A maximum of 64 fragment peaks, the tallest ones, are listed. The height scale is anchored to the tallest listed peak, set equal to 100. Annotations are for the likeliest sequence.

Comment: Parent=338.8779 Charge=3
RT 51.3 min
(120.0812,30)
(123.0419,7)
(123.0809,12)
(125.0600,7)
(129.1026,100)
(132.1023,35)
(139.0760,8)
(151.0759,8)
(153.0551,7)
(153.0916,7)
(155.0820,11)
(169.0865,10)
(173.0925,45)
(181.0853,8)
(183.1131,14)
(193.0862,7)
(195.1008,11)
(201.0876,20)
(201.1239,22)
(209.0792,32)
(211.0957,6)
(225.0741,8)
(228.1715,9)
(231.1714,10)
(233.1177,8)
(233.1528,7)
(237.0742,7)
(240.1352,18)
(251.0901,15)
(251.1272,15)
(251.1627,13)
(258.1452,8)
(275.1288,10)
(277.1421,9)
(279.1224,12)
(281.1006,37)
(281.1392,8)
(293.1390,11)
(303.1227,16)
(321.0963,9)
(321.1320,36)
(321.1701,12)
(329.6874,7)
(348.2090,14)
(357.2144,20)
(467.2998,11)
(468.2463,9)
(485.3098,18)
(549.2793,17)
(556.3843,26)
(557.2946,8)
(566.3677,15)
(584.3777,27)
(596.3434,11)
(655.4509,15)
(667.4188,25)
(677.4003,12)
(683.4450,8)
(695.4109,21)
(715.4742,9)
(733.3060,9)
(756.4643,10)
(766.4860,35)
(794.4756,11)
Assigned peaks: y1 132.1023 | a2 173.0925 | b2 201.0876 | y2 231.1714 | b5 557.2946 | y6 715.4742
Sequence: AEVKEKVVL
Estimated probability: 0.90
Modified residues: none | Molecular formula: C46H83N11O14 | Monoisotopic mass: 1013.6121 Da | Precursor error: -0.2 ppm | Bond coverage: 5 of 8 | Source protein: Periplakin (PPL, O60437) | Location: 1493-1501 | Protein's organism: Homo sapiens

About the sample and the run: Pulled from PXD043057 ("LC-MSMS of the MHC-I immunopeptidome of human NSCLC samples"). The sample analysed here came from Homo sapiens. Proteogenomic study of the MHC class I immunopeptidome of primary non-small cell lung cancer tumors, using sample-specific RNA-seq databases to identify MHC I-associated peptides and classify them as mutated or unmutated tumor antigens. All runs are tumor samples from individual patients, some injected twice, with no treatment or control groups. Recorded for this sample: material: lung tumor tissue; clinical group: non-small cell lung carcinoma; extract: MHC class I immunoprecipitation (W6/32), eluted peptides. The experiment did not involve protease digestion of the sample. Mass spectrometer: orbitrap.